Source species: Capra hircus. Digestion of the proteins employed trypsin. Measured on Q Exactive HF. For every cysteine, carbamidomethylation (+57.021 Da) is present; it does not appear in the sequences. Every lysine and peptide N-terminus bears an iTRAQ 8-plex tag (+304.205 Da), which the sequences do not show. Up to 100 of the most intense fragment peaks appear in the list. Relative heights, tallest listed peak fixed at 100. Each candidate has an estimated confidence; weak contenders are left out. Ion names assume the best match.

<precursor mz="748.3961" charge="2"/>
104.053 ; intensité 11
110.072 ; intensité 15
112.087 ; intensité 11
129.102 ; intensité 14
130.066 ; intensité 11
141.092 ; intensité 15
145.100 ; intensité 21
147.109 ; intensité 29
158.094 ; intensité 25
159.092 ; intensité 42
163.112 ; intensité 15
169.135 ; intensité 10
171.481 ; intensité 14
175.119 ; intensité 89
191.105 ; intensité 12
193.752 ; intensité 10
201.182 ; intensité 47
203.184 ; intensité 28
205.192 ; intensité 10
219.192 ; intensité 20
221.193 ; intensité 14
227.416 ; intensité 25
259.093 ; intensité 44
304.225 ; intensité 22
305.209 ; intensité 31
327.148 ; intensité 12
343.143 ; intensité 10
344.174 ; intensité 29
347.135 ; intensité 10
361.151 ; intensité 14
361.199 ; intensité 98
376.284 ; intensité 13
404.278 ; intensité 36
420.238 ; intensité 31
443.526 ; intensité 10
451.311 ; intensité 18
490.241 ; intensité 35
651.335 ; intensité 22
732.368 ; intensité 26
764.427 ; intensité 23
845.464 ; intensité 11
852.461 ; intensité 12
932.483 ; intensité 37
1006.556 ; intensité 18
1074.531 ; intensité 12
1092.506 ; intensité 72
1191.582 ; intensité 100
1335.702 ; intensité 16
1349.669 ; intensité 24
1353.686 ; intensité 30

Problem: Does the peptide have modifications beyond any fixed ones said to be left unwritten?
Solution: No modifications to list.

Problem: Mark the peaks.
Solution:
| m/z | ion |
|---|---|
| 175.119 | y1 |
| 361.199 | y2 |
| 490.241 | y3 |
| 732.368 | y5 |
| 932.483 | y7 |
| 1092.506 | y8 |
| 404.278 | b1 |
| 764.427 | b4 |
| 1006.556 | b6 |
| 158.094 | y1-17 |
| 344.174 | y2-17 |
| 376.284 | a1 |
| 259.093 | EE internal |
| 112.087 | immonium R-17 |
| 159.092 | immonium W |

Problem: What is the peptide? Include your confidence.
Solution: VCSLLEEWR
Match confidence: firm, 99%
Close rivals: none close

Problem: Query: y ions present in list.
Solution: y1, y2, y3, y5, y7 and y8.

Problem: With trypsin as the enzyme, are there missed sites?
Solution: No.